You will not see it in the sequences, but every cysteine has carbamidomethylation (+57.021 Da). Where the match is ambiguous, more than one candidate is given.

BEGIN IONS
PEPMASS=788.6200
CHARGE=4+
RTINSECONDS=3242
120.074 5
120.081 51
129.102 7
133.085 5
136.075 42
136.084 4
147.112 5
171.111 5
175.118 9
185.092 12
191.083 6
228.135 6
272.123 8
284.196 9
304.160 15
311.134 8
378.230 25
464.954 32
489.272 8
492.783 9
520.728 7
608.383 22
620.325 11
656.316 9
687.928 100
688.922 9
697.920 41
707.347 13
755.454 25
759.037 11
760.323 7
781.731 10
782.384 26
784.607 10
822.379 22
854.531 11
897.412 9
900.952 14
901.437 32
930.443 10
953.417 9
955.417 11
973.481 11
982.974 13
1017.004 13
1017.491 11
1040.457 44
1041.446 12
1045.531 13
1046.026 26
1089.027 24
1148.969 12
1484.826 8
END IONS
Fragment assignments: y1 +R = 175.118 | y4 +EGK = 489.272 | y5 +M = 620.325 | y6 +S = 707.347 | y7 +D = 822.379 | y8 +M = 953.417 | y9 +S = 1040.457 | y9²⁺ = 520.728 | y15²⁺ = 897.412 | y20²⁺ = 1148.969 | b5 = 608.383 | b6 +F = 755.454 | b6²⁺ = 378.230 | b7 +V = 854.531 | b16²⁺ = 900.952 | b17-H2O²⁺ = 973.481 | immonium F = 120.081 | immonium Y = 136.075
Ranked matches:
- RPIIQFVESGDDKNSNYFSMDSMEGKR picked at isotope +1 (0.50)
- RPIIQFVESGDDKN[Deamidated]SNYFSMDSMEGKR (0.20)
- RPIIQFVESGDDKNSN[Deamidated]YFSMDSMEGKR (0.20)
Protein: Tripartite motif-containing protein 29 (TRIM29, Q14134)
Position in protein: 77-103
Taxon: Homo sapiens

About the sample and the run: Species of origin: Homo sapiens. Enzyme: trypsin. Frag. method: HCD.